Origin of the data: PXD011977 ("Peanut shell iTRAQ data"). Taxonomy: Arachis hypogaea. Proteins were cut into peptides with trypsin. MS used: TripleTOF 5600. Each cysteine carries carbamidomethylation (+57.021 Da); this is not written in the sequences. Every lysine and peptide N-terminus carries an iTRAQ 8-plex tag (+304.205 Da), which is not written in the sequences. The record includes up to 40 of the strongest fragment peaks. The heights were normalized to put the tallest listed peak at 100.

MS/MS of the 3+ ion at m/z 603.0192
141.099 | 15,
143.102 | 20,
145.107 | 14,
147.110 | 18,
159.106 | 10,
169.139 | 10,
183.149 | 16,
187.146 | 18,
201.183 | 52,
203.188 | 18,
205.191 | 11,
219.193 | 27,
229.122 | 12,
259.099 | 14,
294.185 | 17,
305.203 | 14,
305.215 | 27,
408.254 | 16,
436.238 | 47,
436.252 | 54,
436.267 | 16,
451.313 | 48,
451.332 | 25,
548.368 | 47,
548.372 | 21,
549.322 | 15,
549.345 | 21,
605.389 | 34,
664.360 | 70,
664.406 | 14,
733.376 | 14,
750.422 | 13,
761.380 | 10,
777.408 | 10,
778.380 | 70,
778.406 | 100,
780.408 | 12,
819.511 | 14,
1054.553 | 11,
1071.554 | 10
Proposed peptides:
* MIDNPLTLGPK (99%)
Modified residues: only the fixed ones
Chemical formula: C67[13C]14H139N19[15N]2O22S
Calculated mass: 1806.0535 Da
Intensity explained: 38%
Backbone bonds with an ion: 8 of 10
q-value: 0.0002
Matched peaks: 451.313 [y1 +K] | 548.372 [y2 +P] | 605.389 [y3 +G] | 819.511 [y5 +TL] | 436.252 [b1 +M] | 549.345 [b2 +I] | 664.360 [b3 +D] | 778.406 [b4 +N] | 761.380 [b4-NH3] | 408.254 [a1]